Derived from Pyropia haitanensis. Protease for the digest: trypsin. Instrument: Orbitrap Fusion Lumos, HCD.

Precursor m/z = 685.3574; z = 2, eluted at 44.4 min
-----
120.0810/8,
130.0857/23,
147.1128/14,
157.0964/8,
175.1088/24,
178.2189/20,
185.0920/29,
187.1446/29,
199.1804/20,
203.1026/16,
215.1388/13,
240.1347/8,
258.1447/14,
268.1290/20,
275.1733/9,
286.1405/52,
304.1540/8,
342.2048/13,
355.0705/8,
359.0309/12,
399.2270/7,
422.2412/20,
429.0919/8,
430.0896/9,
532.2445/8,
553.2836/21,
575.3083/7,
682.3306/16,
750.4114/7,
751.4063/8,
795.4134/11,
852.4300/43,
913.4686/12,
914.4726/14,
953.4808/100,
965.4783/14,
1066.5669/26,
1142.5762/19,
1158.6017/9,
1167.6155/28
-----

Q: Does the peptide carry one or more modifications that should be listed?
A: No modification to report.

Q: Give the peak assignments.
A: 147.1128 y1, 275.1733 y2, 422.2412 y3, 553.2836 y4, 682.3306 y5, 795.4134 y6, 852.4300 y7, 953.4808 y8, 1066.5669 y9, 1167.6155 y10, 203.1026 b2, 304.1540 b3, 575.3083 b6, 130.0857 y1-NH3, 258.1447 y2-NH3, 185.0920 b2-H2O, 286.1405 b3-H2O, 399.2270 b4-H2O, 175.1088 a2, 187.1446 internal TI-CO, 215.1388 internal TI, 120.0810 imm(F)

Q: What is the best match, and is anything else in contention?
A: TTTITGLEMFQK - very strong, 99%